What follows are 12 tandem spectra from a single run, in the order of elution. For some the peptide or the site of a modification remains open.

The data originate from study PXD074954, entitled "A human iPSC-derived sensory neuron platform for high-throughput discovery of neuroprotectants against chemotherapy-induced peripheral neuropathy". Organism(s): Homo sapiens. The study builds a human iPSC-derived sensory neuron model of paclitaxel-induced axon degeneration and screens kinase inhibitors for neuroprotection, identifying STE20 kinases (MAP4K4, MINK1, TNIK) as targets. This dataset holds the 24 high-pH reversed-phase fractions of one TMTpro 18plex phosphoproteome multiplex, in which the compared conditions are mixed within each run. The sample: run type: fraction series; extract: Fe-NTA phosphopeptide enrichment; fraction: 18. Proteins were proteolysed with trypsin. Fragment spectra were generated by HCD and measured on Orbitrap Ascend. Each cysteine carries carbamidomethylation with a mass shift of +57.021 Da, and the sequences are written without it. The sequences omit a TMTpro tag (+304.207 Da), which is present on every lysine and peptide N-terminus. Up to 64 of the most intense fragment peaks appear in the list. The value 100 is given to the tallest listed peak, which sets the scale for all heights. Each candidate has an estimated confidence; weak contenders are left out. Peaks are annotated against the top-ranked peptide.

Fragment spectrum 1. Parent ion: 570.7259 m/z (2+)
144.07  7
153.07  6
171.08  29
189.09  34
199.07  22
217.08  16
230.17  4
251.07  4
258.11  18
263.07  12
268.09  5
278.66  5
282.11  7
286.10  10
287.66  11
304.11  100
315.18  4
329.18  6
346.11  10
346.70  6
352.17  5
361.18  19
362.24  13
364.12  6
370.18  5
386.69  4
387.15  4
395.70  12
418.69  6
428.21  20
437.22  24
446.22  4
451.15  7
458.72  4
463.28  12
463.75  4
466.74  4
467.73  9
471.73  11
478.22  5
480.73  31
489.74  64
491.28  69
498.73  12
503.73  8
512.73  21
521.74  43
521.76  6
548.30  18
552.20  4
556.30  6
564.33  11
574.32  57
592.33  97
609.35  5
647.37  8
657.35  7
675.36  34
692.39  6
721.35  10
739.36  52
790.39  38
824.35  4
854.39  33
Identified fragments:
b1	362.24
b2	491.28
b3	592.33
b4	739.36
b5	854.39
y2-H3PO4	189.09
y3-H3PO4	304.11
y4-H3PO4	451.15
y5-H3PO4	552.20
b3-H2O	574.32
b4-CH4SO	675.36
b4-H2O	721.35
b5-CH4SO	790.39
a2	463.28
a3	564.33
prec-H3PO4++	521.74
int DT-H2O	199.07
int DT	217.08
int M[Oxidation]D	263.07
int TM[Oxidation]D-H2O	346.11
int TM[Oxidation]D	364.12
Proposed sequence: GETM[Oxidation]DTS[Phospho]
Probability correct: 0.50
Alternative assignments: GETM[Oxidation]DT[Phospho]S (confidence 0.45)
These differ only in where the modification sits.

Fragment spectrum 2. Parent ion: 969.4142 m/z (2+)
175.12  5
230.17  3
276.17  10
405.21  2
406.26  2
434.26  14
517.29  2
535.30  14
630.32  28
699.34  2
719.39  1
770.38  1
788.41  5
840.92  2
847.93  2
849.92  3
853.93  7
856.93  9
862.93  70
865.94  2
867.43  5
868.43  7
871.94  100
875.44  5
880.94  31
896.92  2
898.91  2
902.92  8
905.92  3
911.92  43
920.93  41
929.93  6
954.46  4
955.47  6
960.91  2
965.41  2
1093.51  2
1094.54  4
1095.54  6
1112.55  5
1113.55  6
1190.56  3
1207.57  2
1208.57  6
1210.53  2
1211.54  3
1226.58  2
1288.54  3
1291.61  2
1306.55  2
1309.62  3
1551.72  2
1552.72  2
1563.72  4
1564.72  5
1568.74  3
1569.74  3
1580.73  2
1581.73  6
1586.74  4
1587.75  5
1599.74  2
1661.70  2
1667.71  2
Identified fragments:
y1	175.12
y2	276.17
y3	405.21
y5	630.32
y8	965.41
b1	434.26
b2	535.30
b4	719.39
y6-H3PO4	699.34
y7-H3PO4	770.38
y8-H3PO4	867.43
y9-H3PO4	954.46
b2-H2O	517.29
b5-H3PO4	788.41
b6-H3PO4	875.44
b9-H3PO4	1210.53
a1	406.26
prec-NH3++	960.91
Proposed sequence: ETPSS[Phospho]SPAS[Phospho]PQETR
Probability correct: 0.85
Alternative assignments: ETPSSS[Phospho]PAS[Phospho]PQETR (confidence 0.10)
These differ only in where the modification sits.

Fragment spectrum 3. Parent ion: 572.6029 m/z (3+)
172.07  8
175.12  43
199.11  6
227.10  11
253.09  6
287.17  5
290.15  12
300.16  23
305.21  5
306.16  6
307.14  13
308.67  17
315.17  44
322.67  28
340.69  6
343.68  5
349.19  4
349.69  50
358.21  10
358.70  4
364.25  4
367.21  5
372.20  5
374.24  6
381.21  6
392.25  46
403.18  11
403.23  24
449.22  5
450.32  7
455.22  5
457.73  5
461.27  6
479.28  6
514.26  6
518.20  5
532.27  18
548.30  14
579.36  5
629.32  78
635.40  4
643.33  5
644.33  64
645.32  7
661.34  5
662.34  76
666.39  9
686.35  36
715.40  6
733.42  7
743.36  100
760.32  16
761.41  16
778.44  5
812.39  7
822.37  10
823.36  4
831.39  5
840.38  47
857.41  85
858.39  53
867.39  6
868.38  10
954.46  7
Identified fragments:
y1	175.12
y2	290.15
y3	403.23
y4	532.27
y5	629.32
y5++	315.17
y6	686.35
y6++	343.68
y7	743.36
y8	857.41
b1	392.25
b2	479.28
b4	760.32
y4-H2O	514.26
y5-H2O++	306.16
y8-NH3	840.38
b2-H2O	461.27
b3-H3PO4	548.30
b4-H3PO4	662.34
b5-H3PO4	761.41
a1	364.25
prec++	858.39
int NG	172.07
int PE-CO	199.11
int PE	227.10
tag ion	305.21
Proposed sequence: SSS[Phospho]NVNGGPELDR
Probability correct: 0.95

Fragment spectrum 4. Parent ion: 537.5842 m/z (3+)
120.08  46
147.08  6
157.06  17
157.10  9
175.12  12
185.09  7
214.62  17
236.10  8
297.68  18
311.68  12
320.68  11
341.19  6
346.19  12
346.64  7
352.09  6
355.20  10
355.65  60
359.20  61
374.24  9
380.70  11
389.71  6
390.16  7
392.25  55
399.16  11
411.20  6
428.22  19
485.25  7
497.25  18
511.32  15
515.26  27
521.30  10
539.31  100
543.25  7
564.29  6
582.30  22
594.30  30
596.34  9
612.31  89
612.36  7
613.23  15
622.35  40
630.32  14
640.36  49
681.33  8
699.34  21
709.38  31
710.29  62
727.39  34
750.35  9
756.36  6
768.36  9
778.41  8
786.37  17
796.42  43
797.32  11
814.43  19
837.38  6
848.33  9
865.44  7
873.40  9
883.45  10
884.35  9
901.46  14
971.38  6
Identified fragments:
y1	175.12
y3	359.20
y5	613.23
y6	710.29
y6++	355.65
y7	797.32
y7++	399.16
y8	884.35
y9	971.38
b1	392.25
b2	539.31
b3	640.36
b4	727.39
b5	814.43
b6	901.46
y3-H2O	341.19
y4-H3PO4	428.22
y4-H3PO4++	214.62
y5-H3PO4	515.26
y6-H3PO4	612.31
y6-H2O++	346.64
y7-H3PO4	699.34
y7-H2O++	390.16
y8-H3PO4	786.37
y9-H3PO4	873.40
b2-H2O	521.30
b3-H2O	622.35
b4-H2O	709.38
b5-H2O	796.42
b6-H2O	883.45
a2	511.32
a3	612.36
int SP-CO	157.10
int SP	185.09
int PSS[Phospho]	352.09
imm F	120.08
Proposed sequence: SFTSSSPSS[Phospho]PSR
Probability correct: 0.95

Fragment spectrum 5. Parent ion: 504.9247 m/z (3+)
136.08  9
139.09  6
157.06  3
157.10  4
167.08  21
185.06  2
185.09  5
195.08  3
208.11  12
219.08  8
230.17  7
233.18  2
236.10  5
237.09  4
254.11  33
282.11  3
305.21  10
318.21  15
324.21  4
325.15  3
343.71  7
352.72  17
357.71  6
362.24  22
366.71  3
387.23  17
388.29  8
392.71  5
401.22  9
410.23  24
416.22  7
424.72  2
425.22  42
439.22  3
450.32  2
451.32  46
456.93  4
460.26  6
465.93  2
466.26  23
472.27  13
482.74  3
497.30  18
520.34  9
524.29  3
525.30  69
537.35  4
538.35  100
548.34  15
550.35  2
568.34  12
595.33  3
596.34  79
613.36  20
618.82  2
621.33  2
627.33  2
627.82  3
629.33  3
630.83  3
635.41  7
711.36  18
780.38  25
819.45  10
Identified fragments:
y1	451.32
y2	538.35
y3	635.41
y3++	318.21
b1	362.24
b2	525.30
b3	596.34
b4	711.36
y2-H2O	520.34
y4-H3PO4++	352.72
y5-H3PO4	819.45
y5-H3PO4++	410.23
b5-H3PO4	780.38
a2	497.30
a3	568.34
prec-H3PO4+++	472.27
int PS-CO	157.10
int PS-H2O	167.08
int PS	185.09
imm Y	136.08
tag ion	305.21
Proposed sequence: GYADS[Phospho]PSK
Probability correct: 0.99

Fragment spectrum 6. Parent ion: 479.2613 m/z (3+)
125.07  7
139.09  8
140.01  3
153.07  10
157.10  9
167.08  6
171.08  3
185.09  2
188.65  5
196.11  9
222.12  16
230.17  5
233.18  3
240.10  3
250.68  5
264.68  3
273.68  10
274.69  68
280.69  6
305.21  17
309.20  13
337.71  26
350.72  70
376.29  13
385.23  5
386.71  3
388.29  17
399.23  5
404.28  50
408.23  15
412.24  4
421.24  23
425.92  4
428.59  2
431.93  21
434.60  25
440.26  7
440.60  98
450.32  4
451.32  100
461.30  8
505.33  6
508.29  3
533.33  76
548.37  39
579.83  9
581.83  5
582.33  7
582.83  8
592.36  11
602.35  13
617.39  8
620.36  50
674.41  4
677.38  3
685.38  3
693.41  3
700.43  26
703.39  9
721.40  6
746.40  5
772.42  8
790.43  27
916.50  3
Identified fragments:
y1	451.32
y2	548.37
y2++	274.69
b1	404.28
b2	533.33
b3	620.36
b4	721.40
y3-H3PO4	617.39
y3-H3PO4++	309.20
b3-H2O	602.35
b4-H2O	703.39
b5-H3PO4	790.43
a1	376.29
a2	505.33
a3	592.36
a4	693.41
tag ion	305.21
Proposed sequence: VESTS[Phospho]PK
Probability correct: 0.95

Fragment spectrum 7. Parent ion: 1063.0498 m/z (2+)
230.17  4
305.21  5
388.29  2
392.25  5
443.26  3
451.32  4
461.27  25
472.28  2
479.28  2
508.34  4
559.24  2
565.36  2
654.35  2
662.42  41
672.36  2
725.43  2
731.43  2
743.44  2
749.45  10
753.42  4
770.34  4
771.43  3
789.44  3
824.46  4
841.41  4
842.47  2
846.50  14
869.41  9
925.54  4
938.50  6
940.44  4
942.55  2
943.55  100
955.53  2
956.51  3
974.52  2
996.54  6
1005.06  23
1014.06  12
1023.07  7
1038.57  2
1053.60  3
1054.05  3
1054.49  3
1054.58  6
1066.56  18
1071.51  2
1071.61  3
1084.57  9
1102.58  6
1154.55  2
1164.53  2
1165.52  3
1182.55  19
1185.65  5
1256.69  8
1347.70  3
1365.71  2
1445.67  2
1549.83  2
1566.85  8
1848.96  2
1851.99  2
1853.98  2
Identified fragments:
y1	451.32
y2	508.34
y3	565.36
y4	662.42
y5	749.45
y6	846.50
y7	943.55
y7++	472.28
y8	1071.61
y9	1185.65
y10	1256.69
y13	1566.85
b1	392.25
b2	559.24
b4	770.34
b5	869.41
b6	940.44
b7	1054.49
b8	1182.55
y5-H2O	731.43
y7-H2O	925.54
y8-H2O	1053.60
y8-NH3	1054.58
y13-NH3	1549.83
b2-H3PO4	461.27
b4-H3PO4	672.36
b5-H3PO4	771.43
b6-H3PO4	842.47
b7-H3PO4	956.51
b8-H3PO4	1084.57
b8-H2O	1164.53
b8-NH3	1165.52
b11-H3PO4	1365.71
b11-H2O	1445.67
a5	841.41
a8	1154.55
prec-H3PO4++	1014.06
prec-H2O++	1054.05
tag ion	305.21
Proposed sequence: SS[Phospho]PNVANQPPSPGGK
Probability correct: 0.99

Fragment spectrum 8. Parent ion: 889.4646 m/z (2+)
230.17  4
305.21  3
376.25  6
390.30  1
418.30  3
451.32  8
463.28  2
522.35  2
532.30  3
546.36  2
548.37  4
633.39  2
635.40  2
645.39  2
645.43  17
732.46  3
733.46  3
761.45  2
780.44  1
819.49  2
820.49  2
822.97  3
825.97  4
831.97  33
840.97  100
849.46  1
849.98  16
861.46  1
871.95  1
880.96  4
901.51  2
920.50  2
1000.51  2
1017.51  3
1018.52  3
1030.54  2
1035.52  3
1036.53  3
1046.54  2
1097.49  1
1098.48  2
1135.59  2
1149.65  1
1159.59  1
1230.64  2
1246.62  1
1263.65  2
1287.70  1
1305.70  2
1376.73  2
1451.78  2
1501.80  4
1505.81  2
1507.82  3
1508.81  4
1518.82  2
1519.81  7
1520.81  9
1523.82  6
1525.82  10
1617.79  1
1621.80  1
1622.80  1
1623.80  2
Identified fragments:
y1	451.32
y2	548.37
y3	645.43
y4	732.46
y5	819.49
b1	376.25
b2	463.28
b3-H3PO4	532.30
b4-H3PO4	645.39
b6-H3PO4	861.46
b8-H3PO4	1035.52
prec-NH3++	880.96
tag ion	305.21
y5 iso1	820.49
b8-H3PO4 iso1	1036.53
Proposed sequence: ASS[Phospho]LSESSPPK
Probability correct: 0.75
Alternative assignments: ASSLS[Phospho]ESSPPK (confidence 0.25)
These differ only in where the modification sits.

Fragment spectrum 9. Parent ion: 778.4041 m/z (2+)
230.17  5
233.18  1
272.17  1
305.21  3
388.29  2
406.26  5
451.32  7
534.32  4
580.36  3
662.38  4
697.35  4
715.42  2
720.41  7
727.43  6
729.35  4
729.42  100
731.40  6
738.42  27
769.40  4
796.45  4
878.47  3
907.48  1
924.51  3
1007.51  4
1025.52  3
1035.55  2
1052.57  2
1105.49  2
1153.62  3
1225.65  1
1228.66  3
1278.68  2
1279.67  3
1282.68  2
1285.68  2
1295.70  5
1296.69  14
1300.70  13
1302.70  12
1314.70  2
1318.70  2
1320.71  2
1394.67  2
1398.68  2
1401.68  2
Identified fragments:
y1	451.32
y2	580.36
y3	727.43
b1	406.26
b2	534.32
b3	662.38
b6	1105.49
y4-H3PO4	796.45
y5-H3PO4	924.51
y6-H3PO4	1052.57
b4-H3PO4	731.40
b5-H3PO4	878.47
b6-H3PO4	1007.51
prec-H3PO4++	729.42
prec-H2O++	769.40
tag ion	305.21
Proposed sequence: TQQS[Phospho]FEK
Probability correct: 0.99

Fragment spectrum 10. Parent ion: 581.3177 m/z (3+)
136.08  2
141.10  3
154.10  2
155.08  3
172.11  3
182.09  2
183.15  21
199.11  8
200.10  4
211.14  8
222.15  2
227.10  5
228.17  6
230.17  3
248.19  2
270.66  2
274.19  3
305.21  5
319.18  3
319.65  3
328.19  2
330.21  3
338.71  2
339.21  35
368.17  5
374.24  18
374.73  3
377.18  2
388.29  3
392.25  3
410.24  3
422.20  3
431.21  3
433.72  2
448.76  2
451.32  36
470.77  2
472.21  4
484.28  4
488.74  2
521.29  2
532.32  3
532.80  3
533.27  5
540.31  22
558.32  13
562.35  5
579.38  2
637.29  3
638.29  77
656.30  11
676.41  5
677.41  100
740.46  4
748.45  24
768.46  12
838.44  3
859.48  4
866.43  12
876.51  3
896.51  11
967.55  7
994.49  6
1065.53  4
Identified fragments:
y1	451.32
y3	677.41
y3++	339.21
y4	748.45
y4++	374.73
y5	876.51
b1	472.21
b3	656.30
b5	866.43
b6	994.49
b7	1065.53
y2-H2O	562.35
y3-H2O++	330.21
y5-NH3	859.48
b3-H3PO4	558.32
b3-H2O	638.29
b5-H3PO4	768.46
b6-H3PO4	896.51
b7-H3PO4	967.55
a5	838.44
int QA-CO	172.11
int PL-CO	183.15
int PE-CO	199.11
int QA	200.10
int PL	211.14
int PE	227.10
int PLQA	410.24
tag ion	305.21
Proposed sequence: S[Phospho]PSPLQAPEK
Probability correct: 0.98

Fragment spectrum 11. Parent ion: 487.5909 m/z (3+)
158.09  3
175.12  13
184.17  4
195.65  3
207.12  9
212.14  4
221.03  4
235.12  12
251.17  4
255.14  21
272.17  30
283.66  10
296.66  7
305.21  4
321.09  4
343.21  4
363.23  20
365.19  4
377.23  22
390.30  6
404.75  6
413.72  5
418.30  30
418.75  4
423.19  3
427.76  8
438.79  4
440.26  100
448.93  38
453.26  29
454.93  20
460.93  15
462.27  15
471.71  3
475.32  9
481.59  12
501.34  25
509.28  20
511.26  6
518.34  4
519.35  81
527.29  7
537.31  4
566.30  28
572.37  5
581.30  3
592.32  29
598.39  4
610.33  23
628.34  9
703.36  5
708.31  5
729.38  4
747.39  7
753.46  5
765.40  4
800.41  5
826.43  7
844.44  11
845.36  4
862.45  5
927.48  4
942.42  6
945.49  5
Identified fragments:
y1	175.12
y2	272.17
y3	343.21
y4	440.26
y5	527.29
y6	708.31
y7	845.36
y7++	423.19
y8	942.42
y8++	471.71
b1	418.30
b2	519.35
b4	753.46
b4++	377.23
b6++	511.26
y1-NH3	158.09
y2-NH3	255.14
y5-H2O	509.28
y6-H3PO4	610.33
y7-H3PO4	747.39
y8-H3PO4	844.44
y9-H3PO4	945.49
b2-H2O	501.34
b3-H2O	598.39
b5-H3PO4++	418.75
b6-H3PO4++	462.27
a1	390.30
prec-H3PO4+++	454.93
prec-H2O+++	481.59
int PH-CO	207.12
int PH	235.12
tag ion	305.21
Proposed sequence: ITPHT[Phospho]SPAPR
Probability correct: 0.65
Alternative assignments: ITPHTS[Phospho]PAPR (confidence 0.35)
These differ only in where the modification sits.

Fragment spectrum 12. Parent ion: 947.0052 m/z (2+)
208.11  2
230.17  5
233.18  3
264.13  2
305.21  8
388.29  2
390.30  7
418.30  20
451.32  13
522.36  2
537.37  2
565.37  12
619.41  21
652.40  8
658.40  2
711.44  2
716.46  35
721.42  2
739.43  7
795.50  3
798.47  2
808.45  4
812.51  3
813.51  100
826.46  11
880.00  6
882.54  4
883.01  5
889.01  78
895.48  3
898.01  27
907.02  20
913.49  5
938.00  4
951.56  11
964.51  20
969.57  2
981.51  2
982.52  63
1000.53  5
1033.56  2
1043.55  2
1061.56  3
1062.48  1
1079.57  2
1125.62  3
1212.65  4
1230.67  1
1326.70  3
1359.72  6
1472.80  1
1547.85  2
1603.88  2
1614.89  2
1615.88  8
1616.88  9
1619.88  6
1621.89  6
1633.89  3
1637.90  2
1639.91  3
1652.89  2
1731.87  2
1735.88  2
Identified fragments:
y1	451.32
y2	522.36
y3	619.41
y4	716.46
y5	813.51
b1	418.30
b2	565.37
b3	652.40
b4	739.43
b5	826.46
b6	913.49
y6-H3PO4	882.54
y7-H3PO4	969.57
y10-H3PO4	1230.67
b4-H2O	721.42
b5-H2O	808.45
b6-H2O	895.48
b7-H3PO4	982.52
b7-H2O	1062.48
b8-H3PO4	1079.57
a1	390.30
a2	537.37
a4	711.44
a5	798.47
prec-H3PO4++	898.01
prec-H2O++	938.00
tag ion	305.21
Proposed sequence: LFSSSSS[Phospho]PPPAK
Probability correct: 0.99